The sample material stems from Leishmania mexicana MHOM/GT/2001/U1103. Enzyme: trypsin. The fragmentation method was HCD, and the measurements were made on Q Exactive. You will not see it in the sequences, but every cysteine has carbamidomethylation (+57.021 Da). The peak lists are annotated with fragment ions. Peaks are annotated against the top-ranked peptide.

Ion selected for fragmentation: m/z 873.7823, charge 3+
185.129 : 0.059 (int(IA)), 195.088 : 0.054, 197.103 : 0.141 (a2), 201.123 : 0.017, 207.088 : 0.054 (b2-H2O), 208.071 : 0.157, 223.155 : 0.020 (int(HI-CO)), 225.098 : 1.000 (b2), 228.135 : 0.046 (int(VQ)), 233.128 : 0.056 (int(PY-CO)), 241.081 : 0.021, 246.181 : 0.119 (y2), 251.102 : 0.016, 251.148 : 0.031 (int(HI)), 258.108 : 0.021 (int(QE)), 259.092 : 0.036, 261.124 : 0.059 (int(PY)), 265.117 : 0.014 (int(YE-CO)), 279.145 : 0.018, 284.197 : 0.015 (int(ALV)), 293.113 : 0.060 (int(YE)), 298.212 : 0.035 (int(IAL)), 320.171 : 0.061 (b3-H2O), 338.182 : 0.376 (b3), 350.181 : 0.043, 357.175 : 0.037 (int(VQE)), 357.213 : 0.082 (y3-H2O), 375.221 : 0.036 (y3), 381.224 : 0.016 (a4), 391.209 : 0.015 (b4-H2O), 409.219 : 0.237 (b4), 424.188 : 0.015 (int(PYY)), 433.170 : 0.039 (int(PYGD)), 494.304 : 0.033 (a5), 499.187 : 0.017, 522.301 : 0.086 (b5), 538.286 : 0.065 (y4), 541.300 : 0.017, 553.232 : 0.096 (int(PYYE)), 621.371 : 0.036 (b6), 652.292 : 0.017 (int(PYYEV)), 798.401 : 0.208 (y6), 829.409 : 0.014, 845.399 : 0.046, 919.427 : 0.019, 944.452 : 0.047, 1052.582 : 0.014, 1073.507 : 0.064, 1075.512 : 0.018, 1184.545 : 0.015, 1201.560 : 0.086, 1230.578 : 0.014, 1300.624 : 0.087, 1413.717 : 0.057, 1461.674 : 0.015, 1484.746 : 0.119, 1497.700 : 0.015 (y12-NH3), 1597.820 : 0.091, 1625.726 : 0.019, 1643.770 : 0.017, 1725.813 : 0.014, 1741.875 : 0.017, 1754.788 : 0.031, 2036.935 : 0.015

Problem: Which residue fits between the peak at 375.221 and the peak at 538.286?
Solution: The gap amounts to 163.065; the matching residue is tyrosine (Y) at residue mass 163.063.

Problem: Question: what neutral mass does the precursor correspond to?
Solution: Take the m/z, subtract 1.00728, multiply what remains by 3, and you get 2618.325 Da.

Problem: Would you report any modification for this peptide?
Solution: No, none to report.

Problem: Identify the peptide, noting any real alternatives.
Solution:
1. SHIALVQEVQQRPYGDPYYEVK (prob. 0.99)

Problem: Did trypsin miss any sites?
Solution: Missed sites: 0.

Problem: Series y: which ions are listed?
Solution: y2, y3, y4 and y6.